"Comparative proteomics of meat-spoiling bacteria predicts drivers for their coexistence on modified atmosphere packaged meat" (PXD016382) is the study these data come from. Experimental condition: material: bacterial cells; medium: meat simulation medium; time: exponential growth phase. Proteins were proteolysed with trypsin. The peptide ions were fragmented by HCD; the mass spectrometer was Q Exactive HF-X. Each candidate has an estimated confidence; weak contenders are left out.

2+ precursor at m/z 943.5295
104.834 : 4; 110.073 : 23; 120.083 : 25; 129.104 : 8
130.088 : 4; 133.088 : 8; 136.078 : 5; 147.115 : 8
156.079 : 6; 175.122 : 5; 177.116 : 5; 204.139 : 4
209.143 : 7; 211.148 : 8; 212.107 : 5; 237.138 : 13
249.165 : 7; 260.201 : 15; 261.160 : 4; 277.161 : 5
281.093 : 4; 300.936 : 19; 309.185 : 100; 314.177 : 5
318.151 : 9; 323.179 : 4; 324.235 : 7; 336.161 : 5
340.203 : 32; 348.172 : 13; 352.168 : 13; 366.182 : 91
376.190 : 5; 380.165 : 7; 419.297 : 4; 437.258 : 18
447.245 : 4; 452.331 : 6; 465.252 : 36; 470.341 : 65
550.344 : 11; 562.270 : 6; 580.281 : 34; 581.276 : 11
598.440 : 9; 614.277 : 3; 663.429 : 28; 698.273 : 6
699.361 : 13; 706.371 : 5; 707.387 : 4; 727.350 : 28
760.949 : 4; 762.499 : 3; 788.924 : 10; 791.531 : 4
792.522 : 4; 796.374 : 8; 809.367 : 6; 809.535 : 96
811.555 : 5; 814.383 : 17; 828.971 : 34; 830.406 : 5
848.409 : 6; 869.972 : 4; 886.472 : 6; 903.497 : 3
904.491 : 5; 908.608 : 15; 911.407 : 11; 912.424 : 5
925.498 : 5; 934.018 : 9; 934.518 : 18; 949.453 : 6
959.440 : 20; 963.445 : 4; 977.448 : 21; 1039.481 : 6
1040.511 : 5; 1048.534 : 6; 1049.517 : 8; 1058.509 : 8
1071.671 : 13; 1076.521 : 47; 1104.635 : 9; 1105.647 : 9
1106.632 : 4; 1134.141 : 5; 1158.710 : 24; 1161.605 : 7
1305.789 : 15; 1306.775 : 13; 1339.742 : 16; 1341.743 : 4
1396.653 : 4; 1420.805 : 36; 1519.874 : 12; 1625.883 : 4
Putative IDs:
1) LDHVDFSYVPNKPILK as its M+1 isotope: fairly confident, 90%
Modifications: none
Bond coverage: 12 of 15
Measured neutral mass: 1885.044 Da (M+1 peak)
Order not fixed by the main ion series: L1-D2, P10-N11, P13-I14
Fragment ions: H immonium (110.073), F immonium (120.083), y1-18 (129.104), y1-17 (130.088), Y immonium (136.078), y1 (147.115), internal-HV-28 (209.143), internal-PI (211.148), internal-PN (212.107), internal-HV (237.138), y2 (260.201), internal-PIL (324.235), internal-PNK (340.203), b3-18 (348.172), internal-DHV (352.168), b3 (366.182), a4 (437.258), b4-18 (447.245), y4-18 (452.331), b4 (465.252), y4 (470.341), internal-PNKPI (550.344), b5-18 (562.270), b5 (580.281), y5 (598.440), internal-PNKPIL (663.429), b12-18^2+ (699.361), b6 (727.350), b7-18 (796.374), y7 (809.535), b7 (814.383), y14^2+ (828.971), b15^2+ (869.972), y8 (908.608), parent-18^2+ (934.018), parent-17^2+ (934.518), a8 (949.453), b8-18 (959.440), b8 (977.448), b9-18 (1058.509), y9 (1071.671), b9 (1076.521), y10 (1158.710), y12 (1420.805), y13 (1519.874)